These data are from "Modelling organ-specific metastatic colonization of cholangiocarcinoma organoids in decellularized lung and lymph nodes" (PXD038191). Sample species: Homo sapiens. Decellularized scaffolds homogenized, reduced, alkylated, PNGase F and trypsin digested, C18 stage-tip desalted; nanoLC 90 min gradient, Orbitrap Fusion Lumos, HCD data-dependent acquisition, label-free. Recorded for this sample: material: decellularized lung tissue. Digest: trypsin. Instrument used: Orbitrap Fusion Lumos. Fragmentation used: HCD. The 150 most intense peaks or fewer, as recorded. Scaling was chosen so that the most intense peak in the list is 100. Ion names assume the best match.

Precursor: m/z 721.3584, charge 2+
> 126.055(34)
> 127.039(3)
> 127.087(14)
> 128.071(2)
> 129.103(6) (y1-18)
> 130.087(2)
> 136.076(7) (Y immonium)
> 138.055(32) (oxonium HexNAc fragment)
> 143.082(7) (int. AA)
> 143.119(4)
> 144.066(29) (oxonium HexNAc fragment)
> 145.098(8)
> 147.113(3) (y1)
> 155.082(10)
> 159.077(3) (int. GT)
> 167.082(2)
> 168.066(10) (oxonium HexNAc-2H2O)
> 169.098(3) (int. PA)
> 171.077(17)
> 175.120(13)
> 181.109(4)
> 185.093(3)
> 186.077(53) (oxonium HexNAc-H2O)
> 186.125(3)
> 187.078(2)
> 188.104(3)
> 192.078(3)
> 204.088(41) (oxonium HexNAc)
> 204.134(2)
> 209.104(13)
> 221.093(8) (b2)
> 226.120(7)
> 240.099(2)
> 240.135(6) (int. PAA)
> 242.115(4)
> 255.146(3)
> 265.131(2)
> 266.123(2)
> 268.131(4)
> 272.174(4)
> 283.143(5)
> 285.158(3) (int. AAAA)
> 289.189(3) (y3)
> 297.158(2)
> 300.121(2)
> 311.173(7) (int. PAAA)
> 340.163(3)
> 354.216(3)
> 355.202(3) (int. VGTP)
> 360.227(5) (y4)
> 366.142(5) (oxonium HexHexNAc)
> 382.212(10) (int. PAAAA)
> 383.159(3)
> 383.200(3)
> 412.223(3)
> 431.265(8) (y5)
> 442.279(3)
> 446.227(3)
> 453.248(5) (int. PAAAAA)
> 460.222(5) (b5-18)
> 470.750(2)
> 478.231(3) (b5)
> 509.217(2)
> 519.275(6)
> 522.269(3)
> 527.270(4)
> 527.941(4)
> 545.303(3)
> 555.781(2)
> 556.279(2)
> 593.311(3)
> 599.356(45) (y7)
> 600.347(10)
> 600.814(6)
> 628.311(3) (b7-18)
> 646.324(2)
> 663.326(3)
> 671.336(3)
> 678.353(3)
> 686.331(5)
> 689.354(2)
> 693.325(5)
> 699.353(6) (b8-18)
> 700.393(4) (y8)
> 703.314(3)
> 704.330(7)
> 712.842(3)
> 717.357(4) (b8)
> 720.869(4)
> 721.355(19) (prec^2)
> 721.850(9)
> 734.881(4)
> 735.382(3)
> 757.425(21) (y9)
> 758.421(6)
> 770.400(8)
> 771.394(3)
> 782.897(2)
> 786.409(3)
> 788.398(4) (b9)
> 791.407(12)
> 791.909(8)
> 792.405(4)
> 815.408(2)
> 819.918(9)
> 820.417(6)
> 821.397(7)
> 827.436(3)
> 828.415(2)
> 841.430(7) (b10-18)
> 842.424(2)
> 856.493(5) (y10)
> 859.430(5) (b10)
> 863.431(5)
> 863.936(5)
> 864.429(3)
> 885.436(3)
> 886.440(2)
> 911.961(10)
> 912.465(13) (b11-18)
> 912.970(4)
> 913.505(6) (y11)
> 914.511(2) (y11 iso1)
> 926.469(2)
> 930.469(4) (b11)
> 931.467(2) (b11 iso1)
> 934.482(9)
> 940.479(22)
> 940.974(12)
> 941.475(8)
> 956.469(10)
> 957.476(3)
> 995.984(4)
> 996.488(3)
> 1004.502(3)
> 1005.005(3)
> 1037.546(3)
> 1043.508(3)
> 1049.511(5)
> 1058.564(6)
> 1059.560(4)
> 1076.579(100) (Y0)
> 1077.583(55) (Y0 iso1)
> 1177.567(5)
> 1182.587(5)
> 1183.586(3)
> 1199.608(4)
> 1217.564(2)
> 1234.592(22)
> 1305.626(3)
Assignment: YGVGT[Glycan:O-HexNAc1Hex1]PAAAAAK
Match confidence: probable
Formula: C62H100N14O25 | Explained intensity: 50% | Order taken from the database: P6-A7